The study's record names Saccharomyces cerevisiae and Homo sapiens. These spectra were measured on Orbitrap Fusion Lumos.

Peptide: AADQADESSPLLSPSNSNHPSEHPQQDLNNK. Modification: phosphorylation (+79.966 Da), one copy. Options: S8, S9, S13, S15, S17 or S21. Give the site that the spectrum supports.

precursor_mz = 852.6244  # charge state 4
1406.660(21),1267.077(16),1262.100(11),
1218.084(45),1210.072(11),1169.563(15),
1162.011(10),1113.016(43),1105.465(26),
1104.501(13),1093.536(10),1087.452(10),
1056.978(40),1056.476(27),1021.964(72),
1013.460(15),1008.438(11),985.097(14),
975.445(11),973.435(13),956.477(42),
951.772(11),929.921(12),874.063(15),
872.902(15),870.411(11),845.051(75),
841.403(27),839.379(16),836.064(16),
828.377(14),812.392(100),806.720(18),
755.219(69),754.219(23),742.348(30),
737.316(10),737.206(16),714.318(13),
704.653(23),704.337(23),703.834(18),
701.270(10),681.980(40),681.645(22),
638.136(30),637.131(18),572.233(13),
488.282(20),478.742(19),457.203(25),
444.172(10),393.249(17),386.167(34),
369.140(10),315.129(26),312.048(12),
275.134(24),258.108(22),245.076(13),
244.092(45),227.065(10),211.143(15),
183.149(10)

Modification at S13 explains y18(3+) at 681.645, y17(2+) at 973.435 and y18(2+) at 1021.964; modification at S15 does not. The ion evidence from y22(3+) at 845.051, y19(2+) at 1105.465 and y22(2+) at 1267.077 matches a modified S13 and not a modification on S9. Supporting ion data: y18(3+) at 681.645, y15(2+) at 872.902 and y18(2+) at 1021.964. Fit: S13, not S17. The modified site is S13, giving AADQADESSPLLS(+79.97)PSNSNHPSEHPQQDLNNK.

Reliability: 99%
Peak annotations: 183.15 = internal PL-CO, 211.14 = internal PL, 227.07 = internal DE-H2O, 244.09 = internal DQ, 245.08 = internal DE, 258.11 = b3, 315.13 = internal ADQ, 369.14 = b4-NH3, 386.17 = b4, 444.17 = internal QADE, 457.20 = b5, 478.74 = y8(2+), 488.28 = y4, 572.23 = b6, 681.65 = y18(3+), 681.98 = y18(3+) M+1, 701.27 = b7, 703.83 = y12(2+), 704.34 = y12(2+) M+1, 737.32 = y19(3+), 845.05 = y22(3+), 872.90 = y15(2+), 874.06 = y23(3+), 929.92 = y16(2+), 956.48 = y8, 973.44 = y17(2+), 1013.46 = y18-NH3(2+), 1021.96 = y18(2+), 1056.48 = y19-H3PO4(2+), 1056.98 = y19-H3PO4(2+) M+1, 1093.54 = y9, 1105.47 = y19(2+), 1113.02 = y20-H3PO4(2+), 1162.01 = y20(2+), 1169.56 = y21-H3PO4(2+), 1218.08 = y22-H3PO4(2+), 1267.08 = y22(2+), 1406.66 = y12